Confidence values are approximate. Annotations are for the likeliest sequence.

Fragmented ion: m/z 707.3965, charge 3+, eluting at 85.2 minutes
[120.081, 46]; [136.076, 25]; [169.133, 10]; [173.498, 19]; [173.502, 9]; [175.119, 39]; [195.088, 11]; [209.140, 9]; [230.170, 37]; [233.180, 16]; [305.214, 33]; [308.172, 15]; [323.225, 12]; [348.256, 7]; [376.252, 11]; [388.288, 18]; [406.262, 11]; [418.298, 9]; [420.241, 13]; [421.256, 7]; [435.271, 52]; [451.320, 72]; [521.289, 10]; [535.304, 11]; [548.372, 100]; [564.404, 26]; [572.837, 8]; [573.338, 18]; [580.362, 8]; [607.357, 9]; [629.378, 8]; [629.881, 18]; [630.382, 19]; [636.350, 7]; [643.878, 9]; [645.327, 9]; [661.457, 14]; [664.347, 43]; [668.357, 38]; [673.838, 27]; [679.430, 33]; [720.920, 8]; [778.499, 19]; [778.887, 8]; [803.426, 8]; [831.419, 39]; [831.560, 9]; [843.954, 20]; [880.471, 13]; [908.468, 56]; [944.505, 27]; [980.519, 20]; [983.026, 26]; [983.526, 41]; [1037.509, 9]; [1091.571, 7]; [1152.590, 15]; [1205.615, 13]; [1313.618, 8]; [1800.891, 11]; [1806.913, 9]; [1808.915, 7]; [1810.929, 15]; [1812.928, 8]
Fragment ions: y1 +K(tmtpro) = 451.320 | y2 +I = 564.404 | y3 +D = 679.430 | y4 +V = 778.499 | b1 +(tmtpro)-D = 420.241 | b2 +T = 521.289 | b3 +F = 668.357 | b4 +Y = 831.419 | b5 +I = 944.505 | b6 +F = 1091.571 | b7 +N = 1205.615 | b10++ +HVD = 778.887 | a4 = 803.426 | imm(F) = 120.081 | imm(Y) = 136.076 | whole tag = 305.214
Candidates:
1) (tmtpro)-DTFYIFNHVDIK(tmtpro): 0.99
Calculated monoisotopic mass: 2119.1599 Da | Share of listed intensity explained: 32% | Species: Rattus norvegicus | Precursor neutral mass: 2119.168 Da | Residues whose order the peaks leave open: none
Further peaks fit a co-eluting peptide: (tmtpro)-AK(tmtpro)FEELNMDLFR, 3+, precursor 707.73. Ions: y1 = 175.119 | y3 = 435.271 | y7 = 908.468 | y8 = 1037.509 | y10 = 1313.618

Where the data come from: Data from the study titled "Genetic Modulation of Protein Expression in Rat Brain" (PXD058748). The sample was sourced from Rattus norvegicus. The sample: material: whole brain. The protease here was trypsin. Instrument used: Orbitrap Fusion. Fragmentation used: HCD.